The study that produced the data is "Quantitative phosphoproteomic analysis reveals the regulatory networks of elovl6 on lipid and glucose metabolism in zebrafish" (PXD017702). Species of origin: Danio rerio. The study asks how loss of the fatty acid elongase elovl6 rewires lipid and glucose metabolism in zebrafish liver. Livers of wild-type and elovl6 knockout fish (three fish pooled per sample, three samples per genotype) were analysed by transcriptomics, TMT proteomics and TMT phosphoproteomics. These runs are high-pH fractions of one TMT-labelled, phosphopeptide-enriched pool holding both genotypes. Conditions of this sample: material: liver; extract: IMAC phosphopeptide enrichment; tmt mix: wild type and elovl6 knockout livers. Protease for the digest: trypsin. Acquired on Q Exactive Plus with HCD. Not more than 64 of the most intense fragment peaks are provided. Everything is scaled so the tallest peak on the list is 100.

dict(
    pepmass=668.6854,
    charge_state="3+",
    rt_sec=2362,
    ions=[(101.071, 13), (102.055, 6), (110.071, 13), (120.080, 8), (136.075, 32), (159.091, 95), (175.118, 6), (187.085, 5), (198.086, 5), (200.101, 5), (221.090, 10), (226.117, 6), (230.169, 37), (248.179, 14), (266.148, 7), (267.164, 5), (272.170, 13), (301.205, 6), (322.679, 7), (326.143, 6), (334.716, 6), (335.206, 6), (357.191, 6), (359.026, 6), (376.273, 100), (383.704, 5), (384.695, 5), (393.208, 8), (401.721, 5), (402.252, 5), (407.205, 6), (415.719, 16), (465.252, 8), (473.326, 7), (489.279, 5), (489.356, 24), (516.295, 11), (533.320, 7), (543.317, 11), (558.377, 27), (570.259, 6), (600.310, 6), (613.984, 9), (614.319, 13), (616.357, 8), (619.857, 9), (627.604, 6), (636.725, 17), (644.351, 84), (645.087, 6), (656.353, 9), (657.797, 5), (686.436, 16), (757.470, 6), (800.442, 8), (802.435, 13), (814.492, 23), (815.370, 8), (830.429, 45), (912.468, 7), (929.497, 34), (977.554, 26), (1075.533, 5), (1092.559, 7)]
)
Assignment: (tmt)-ATNQWVYGAQS(ph)IK(tmt) [very high]
Mods: a TMT 6/10/11-plex tag on the N-terminus, phosphorylation on S11 and a TMT 6/10/11-plex tag on K13
Chemical formula: C82[13C]8H141N20[15N]2O27P
Theoretical neutral mass: 2003.0283 Da
Matched intensity: 69%
Bond coverage: 10 of 12
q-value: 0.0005
Residues whose order the peaks leave open: G8-Q10
Assigned peaks:
immonium Q: 101.071
immonium Y: 136.075
immonium W: 159.091
int. AQ: 200.101
int. YG: 221.090
cleaved tag: 230.169
b1: 301.205
y1: 376.273
y4-H2O(2+): 383.704
b2: 402.252
y7-H3PO4(2+): 489.279
y2: 489.356
b3: 516.295
y3-H3PO4: 558.377
a4: 616.357
b4: 644.351
y3: 656.353
y4-H3PO4: 686.436
y5-H3PO4: 757.470
a5: 802.435
y6-H3PO4: 814.492
b5: 830.429
y6: 912.468
b6: 929.497
y7-H3PO4: 977.554
y7: 1075.533
b7: 1092.559